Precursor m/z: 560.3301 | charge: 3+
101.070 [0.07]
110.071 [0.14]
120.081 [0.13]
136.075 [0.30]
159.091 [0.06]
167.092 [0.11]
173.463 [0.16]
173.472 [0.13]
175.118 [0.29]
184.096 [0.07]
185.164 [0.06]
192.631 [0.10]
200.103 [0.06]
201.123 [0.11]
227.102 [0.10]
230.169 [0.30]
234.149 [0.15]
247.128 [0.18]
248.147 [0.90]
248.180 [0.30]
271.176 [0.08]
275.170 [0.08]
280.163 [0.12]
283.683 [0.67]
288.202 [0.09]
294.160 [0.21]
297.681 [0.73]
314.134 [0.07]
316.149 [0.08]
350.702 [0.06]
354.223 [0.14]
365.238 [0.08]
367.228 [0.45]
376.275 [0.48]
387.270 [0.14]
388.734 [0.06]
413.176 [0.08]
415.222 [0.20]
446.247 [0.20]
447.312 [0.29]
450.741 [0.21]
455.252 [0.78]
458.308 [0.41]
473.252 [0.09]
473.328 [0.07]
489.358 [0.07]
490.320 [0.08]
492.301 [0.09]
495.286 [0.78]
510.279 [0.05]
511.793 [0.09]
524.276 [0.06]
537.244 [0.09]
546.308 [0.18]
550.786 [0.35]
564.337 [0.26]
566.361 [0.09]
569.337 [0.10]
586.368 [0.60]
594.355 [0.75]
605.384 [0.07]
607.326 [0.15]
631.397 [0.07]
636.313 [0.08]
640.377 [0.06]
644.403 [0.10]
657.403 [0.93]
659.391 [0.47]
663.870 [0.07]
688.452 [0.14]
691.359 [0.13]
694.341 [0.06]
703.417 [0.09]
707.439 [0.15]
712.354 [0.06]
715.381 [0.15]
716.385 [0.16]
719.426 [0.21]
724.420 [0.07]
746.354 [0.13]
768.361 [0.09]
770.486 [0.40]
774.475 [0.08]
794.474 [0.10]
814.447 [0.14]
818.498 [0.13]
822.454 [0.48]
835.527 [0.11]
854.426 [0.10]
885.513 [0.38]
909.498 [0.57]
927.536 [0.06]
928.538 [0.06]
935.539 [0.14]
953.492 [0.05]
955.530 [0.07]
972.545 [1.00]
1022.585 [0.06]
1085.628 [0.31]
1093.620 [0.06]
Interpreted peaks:
175.118,y1
288.202,y2
387.270,y3
458.308,y4
586.368,y5
657.403,y6
770.486,y7
885.513,y8
972.545,y9
1085.628,y10
367.228,b1
495.286,b2
248.147,b2^2+
594.355,b3
297.681,b3^2+
707.439,b4
354.223,b4^2+
794.474,b5
909.498,b6
455.252,b6^2+
1022.585,b7
511.793,b7^2+
1093.620,b8
271.176,y2-NH3
569.337,y5-NH3
640.377,y6-NH3
388.734,b5-H2O^2+
446.247,b6-H2O^2+
566.361,a3
200.103,AQ internal
201.123,LS internal
316.149,LSD internal
101.070,Q immonium
110.071,H immonium
230.169,intact tag
Proposed peptide: [TMT6plex]-HQVLSDLAQAVIR
Assignment confidence: high, 99%
Formula: C71[13C]4H128N21[15N]O21; Error: -2.6 ppm; Matched intensity: 55%; Source protein: Putative sister chromatid cohesion protein (CTHT_0022910, G0S4I1); Neutral mass: 1677.968 Da; Residues the ladder does not order: none

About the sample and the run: Species: Thermochaetoides thermophila. Conditions of this sample: strain: CGMCC 3.17990; material: mycelium; medium: CCM medium; time: 3 days growth; temperature: 30, 50 and 55 °C mixed in one TMT set; fraction: 8. The protease used was trypsin. Acquired on Q Exactive Plus with HCD.